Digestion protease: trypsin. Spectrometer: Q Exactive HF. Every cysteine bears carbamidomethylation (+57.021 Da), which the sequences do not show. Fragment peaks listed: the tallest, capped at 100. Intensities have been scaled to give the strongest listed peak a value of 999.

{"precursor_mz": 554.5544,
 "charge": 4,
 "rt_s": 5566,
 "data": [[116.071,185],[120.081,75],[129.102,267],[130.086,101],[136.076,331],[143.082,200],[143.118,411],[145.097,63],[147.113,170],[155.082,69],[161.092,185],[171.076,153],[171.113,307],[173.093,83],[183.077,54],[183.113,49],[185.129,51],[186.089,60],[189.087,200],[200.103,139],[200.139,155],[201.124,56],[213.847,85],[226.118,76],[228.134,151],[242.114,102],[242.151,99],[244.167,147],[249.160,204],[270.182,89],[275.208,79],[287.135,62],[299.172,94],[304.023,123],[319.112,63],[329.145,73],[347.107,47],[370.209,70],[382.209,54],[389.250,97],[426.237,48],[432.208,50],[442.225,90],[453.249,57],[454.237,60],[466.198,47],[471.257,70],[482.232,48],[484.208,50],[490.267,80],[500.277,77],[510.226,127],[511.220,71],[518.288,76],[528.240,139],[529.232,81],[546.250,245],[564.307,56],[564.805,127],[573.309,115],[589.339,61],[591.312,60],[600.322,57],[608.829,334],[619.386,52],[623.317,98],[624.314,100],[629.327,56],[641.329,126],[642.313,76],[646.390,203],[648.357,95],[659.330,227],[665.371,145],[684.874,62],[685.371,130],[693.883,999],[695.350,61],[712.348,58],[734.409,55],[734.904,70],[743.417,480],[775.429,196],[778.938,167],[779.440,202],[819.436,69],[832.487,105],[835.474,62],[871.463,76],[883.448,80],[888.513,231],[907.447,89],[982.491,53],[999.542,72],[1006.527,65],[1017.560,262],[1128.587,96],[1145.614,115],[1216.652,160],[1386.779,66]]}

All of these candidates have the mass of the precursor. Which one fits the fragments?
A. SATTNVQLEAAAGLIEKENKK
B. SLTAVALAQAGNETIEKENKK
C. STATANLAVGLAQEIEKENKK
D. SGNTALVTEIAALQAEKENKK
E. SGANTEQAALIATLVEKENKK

The answer is C, STATANLAVGLAQEIEKENKK. Looking at matched b and y ions, we get 7 for A, 9 for B, 22 for C, 7 for D and 6 for E.

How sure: secure
Peak labels: y12++ at 693.883, y13++ at 743.417, int. AV-CO at 143.118, y10++ at 608.829, int. AV at 171.113, y1-H2O at 129.102, y8 at 1017.560, b6 at 546.250, y7 at 888.513, b7 at 659.330, y5 at 646.390, y14++ isotope at 779.440, b2 at 189.087, y6 at 775.429, a2 at 161.092, y1 at 147.113, y14++ at 778.938, y10 at 1216.652, int. NL-CO at 200.139, b2-H2O at 171.076, int. NL at 228.134, y11++ at 665.371, b6-H2O at 528.240, int. AQ at 200.103, y12-NH3++ at 685.371, y9-NH3++ at 564.805, b7-H2O at 641.329, y9++ at 573.309, y9 at 1145.614, b3-H2O at 242.114, y1-NH3 at 130.086, int. GLA at 242.151, y3 at 389.250, y9-NH3 at 1128.587, int. ANL at 299.172, int. VGL at 270.182, int. TA at 173.093, b6-NH3 at 529.232, y2 at 275.208, y4-H2O at 500.277, y4 at 518.288, b7-NH3 at 642.313, int. AQE at 329.145, b11 at 999.542, int. ANLA at 370.209, y13-NH3++ at 734.904, int. TA-H2O at 155.082, int. TA-CO at 145.097, y15++ at 835.474, y12-H2O++ at 684.874, int. TAN at 287.135, int. AN at 186.089, y10-NH3++ at 600.322, y9-H2O++ at 564.307, y13-H2O++ at 734.409, int. LA at 185.129, b5 at 432.208